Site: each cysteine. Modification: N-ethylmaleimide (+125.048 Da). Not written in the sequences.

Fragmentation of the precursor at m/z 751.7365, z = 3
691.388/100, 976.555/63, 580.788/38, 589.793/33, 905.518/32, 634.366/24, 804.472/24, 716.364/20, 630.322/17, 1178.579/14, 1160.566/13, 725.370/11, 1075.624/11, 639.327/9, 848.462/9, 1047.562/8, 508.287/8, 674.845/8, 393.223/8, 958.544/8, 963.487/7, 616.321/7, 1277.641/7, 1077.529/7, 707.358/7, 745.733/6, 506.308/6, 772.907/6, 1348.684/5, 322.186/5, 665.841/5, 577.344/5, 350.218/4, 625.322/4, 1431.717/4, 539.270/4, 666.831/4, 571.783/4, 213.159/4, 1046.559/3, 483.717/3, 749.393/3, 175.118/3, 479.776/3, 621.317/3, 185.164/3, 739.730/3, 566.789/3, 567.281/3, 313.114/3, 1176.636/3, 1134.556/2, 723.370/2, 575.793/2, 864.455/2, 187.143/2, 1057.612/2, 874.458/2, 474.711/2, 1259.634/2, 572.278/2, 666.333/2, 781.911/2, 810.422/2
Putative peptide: VIHGTPSGVDNTVATLGGAIAFR
Chance of being right: 99%
Runners-up: nothing close
Mods: none; Formula: C99H161N29O31; Calculated mass: 2252.1913 Da; Explained intensity: 88%; Measured neutral mass: 2252.188 Da
Fragment assignments: 175.118 = y1 | 185.164 = a2 | 213.159 = b2 | 322.186 = y2 | 350.218 = b3 | 393.223 = y3 | 479.776 = y10-H2O++ | 506.308 = y4 | 508.287 = b5 | 539.270 = b11++ | 577.344 = y5 | 580.788 = b12-H2O++ | 589.793 = b12++ | 630.322 = b13-H2O++ | 634.366 = y6 | 639.327 = b13++ | 665.841 = b14-H2O++ | 666.333 = b14-NH3++ | 674.845 = b14++ | 691.388 = y7 | 716.364 = b15-H2O++ | 725.370 = b15++ | 745.733 = precursor-H2O+++ | 749.393 = b8 | 772.907 = b16-H2O++ | 781.911 = b16++ | 804.472 = y8 | 810.422 = b17++ | 848.462 = b9 | 864.455 = y18-H2O++ | 874.458 = b19++ | 905.518 = y9 | 958.544 = y10-H2O | 963.487 = b10 | 976.555 = y10 | 1057.612 = y11-H2O | 1075.624 = y11 | 1077.529 = b11 | 1160.566 = b12-H2O | 1178.579 = b12 | 1259.634 = b13-H2O | 1277.641 = b13 | 1348.684 = b14 | 1431.717 = b15-H2O

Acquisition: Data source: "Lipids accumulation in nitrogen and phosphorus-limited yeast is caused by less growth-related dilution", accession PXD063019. Organisms in this study: Yarrowia lipolytica and Rhodotorula toruloides. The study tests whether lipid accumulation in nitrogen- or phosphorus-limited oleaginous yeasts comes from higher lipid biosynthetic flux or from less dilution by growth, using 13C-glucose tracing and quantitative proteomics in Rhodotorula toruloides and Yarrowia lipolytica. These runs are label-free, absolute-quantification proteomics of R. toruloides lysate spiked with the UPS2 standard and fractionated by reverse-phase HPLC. Recorded for this sample: strain: IFO0880; material: cells; method: label-free data-dependent acquisition, Orbitrap Fusion Lumos. Digestion of the proteins employed trypsin. The experiment used HCD for fragmentation.